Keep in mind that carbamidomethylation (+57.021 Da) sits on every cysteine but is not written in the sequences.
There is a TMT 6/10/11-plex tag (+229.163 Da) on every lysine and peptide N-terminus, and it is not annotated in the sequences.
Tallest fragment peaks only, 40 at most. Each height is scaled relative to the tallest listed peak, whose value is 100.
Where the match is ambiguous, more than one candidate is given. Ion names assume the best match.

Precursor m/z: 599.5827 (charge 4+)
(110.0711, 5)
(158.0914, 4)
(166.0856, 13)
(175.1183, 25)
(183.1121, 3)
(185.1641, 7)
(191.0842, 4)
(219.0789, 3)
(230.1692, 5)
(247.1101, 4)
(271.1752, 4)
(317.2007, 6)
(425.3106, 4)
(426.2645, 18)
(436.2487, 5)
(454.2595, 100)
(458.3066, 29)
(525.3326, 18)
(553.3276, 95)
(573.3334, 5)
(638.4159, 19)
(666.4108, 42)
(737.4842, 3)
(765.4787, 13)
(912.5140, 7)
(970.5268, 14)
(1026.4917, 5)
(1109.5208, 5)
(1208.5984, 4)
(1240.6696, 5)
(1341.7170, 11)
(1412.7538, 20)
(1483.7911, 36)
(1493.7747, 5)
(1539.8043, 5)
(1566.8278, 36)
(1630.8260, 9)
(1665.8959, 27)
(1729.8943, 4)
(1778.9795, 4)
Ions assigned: 175.12 -> y1, 458.31 -> y4, 573.33 -> y5, 970.53 -> y9, 1240.67 -> y11, 1341.72 -> y12, 1412.75 -> y13, 1483.79 -> y14, 1630.83 -> y15, 1729.89 -> y16, 317.20 -> b1, 454.26 -> b2, 553.33 -> b3, 666.41 -> b4, 765.48 -> b5, 912.51 -> b6, 158.09 -> y1-NH3, 271.18 -> y2-NH3, 1566.83 -> y15-CH4SO, 1665.90 -> y16-CH4SO, 1778.98 -> y17-CH4SO, 436.25 -> b2-H2O, 426.26 -> a2, 525.33 -> a3, 638.42 -> a4, 737.48 -> a5, 191.08 -> int(M[Oxidation]A-CO), 219.08 -> int(M[Oxidation]A), 247.11 -> int(VM[Oxidation]), 110.07 -> imm. H, 230.17 -> cleaved tag
First choice: SHVIVM[Oxidation]AATNRPNSVDVALR
Posterior probability: 99%
Chemical formula: C99[13C]4H176N31[15N]O31S; Calculated mass: 2394.3005 Da; Intensity explained: 92%; Protein: vesicle-fusing ATPase (NEMVEDRAFT_v1g190325, A7SJ61); Position in protein: 334-353; Taxon: Nematostella vectensis; Measured neutral mass: 2394.302 Da; Order not shown by the fragments: N10-R11, P12-V15, V17-L19

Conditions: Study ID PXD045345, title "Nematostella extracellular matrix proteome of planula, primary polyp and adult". Sample source (organism): Nematostella vectensis. The sample: material: decellularized mesoglea (extracellular matrix). Peptides were produced with trypsin as the protease. Mass spectrometer: Q Exactive.